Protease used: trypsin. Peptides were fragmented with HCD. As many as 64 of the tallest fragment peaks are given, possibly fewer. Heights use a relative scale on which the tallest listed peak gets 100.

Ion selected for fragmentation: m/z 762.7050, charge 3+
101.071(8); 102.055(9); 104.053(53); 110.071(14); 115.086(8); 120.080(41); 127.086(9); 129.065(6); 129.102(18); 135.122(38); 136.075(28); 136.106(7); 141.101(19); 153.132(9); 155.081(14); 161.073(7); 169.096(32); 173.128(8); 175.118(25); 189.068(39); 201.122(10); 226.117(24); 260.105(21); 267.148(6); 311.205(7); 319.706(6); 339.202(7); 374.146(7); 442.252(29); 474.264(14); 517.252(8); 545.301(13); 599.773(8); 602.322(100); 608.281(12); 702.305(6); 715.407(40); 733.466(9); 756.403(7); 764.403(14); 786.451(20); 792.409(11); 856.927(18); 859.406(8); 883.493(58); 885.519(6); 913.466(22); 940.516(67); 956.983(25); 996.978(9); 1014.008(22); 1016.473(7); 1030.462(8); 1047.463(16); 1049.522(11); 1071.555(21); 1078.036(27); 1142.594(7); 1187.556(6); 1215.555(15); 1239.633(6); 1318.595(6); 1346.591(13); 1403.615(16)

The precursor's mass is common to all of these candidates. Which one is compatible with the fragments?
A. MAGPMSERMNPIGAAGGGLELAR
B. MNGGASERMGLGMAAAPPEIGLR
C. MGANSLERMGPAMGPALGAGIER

The answer is C. Series b and y, matched ions: 5 for A, 2 for B and 28 for C.

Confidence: 0.99
Peak labels:
101.07: int(GA-CO)
102.06: E immonium
104.05: M immonium
127.09: int(GP-CO)
129.07: int(GA)
141.10: int(PA-CO)
155.08: int(GP)
161.07: a2
169.10: int(PA)
173.13: int(SL-CO)
175.12: y1
189.07: b2
201.12: int(SL)
226.12: int(GPA)
260.11: b3
339.20: int(GPAL)
374.15: b4
442.25: y9 2+
474.26: y4
545.30: y5
599.77: b12-NH3 2+
602.32: y6
608.28: b12 2+
702.31: b14 2+
715.41: y7
792.41: y16 2+
856.93: y17 2+
859.41: b8
883.49: y9
913.47: y18 2+
940.52: y10
956.98: y19 2+
1014.01: y20 2+
1047.46: b10
1049.52: y21 2+
1071.56: y11
1078.04: y22 2+
1142.59: y12
1187.56: a12
1215.56: b12
1239.63: y13
1318.60: a13
1346.59: b13
1403.62: b14